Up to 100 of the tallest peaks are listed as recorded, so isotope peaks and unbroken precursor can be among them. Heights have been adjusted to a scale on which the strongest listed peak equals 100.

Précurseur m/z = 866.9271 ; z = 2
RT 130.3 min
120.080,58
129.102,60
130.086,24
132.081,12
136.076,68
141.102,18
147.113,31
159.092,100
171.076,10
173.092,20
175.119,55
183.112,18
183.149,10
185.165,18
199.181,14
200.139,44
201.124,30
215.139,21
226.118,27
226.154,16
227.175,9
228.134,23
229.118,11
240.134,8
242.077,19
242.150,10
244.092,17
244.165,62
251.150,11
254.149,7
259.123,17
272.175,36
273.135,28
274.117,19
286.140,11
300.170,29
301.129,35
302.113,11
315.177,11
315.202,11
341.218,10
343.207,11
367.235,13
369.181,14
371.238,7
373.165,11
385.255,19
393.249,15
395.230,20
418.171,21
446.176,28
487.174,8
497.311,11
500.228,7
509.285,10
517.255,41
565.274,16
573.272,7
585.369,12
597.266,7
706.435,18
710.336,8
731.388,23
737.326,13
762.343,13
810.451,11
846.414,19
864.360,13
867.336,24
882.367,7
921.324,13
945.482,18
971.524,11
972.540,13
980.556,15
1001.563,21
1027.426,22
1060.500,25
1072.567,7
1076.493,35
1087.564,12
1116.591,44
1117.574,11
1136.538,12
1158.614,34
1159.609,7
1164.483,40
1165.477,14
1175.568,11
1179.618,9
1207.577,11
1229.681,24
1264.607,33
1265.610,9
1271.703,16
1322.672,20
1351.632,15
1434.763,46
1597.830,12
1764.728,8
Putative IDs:
1. EIPQGFDVDTIPGGMR with an M+1 precursor	fairly high
PTMs: none | Elemental formula: C75H118N20O25S | Calculated mass: 1730.8298 Da | Observed mass: 1731.840 Da (M+1 peak) | Order not shown by the fragments: E1-Q4, T10-I11, P12-M15
Peak identities: 120.080 -> immonium F, 175.119 -> y1, 215.139 -> a2, 500.228 -> y5-17, 517.255 -> y5, 731.388 -> y7, 846.414 -> y8, 945.482 -> y9, 1060.500 -> y10, 1207.577 -> y11, 1264.607 -> y12, 1265.610 -> y12 iso1

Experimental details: The biological material was derived from Schistosoma mansoni. The sample: material: male head; time: adult, 45 days after mouse infection; sex: male. Digestion enzyme: trypsin.